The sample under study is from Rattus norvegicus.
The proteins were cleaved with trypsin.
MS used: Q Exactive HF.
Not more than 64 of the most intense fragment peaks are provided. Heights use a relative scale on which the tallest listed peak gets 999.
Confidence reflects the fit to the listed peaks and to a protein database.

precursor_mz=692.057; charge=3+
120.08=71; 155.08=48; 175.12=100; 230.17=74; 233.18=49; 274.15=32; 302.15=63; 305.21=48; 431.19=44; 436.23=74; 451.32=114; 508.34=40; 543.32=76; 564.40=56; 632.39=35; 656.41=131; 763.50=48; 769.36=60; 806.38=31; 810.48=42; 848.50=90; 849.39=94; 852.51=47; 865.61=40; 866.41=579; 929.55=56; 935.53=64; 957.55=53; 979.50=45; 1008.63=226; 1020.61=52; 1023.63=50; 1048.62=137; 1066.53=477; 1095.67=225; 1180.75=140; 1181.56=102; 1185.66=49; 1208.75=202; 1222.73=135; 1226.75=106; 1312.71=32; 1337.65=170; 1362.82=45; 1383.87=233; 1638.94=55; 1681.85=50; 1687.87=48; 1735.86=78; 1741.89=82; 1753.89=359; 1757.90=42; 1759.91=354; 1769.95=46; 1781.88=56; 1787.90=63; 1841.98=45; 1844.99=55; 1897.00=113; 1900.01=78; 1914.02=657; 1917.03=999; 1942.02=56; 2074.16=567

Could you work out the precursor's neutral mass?
2073.149 Da. Working: subtract the proton mass 1.00728 from the m/z, then multiply by 3.

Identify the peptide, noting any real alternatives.
[TMTpro]-K[TMTpro]GVDSIPGFEFNR
Estimated confidence: 0.99
Alternatives: none close

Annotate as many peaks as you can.
* 120.08 = immonium F
* 175.12 = y1
* 302.15 = int(PGF)
* 305.21 = tag ion
* 431.19 = int(PGFE)
* 436.23 = y3
* 769.36 = y6
* 849.39 = y7-NH3
* 865.61 = a3
* 866.41 = y7
* 979.50 = y8
* 1008.63 = b4
* 1066.53 = y9
* 1095.67 = b5
* 1180.75 = a6
* 1181.56 = y10
* 1208.75 = b6
* 1337.65 = y12
* 1362.82 = b8
* 1638.94 = b10
* 2074.16 = parent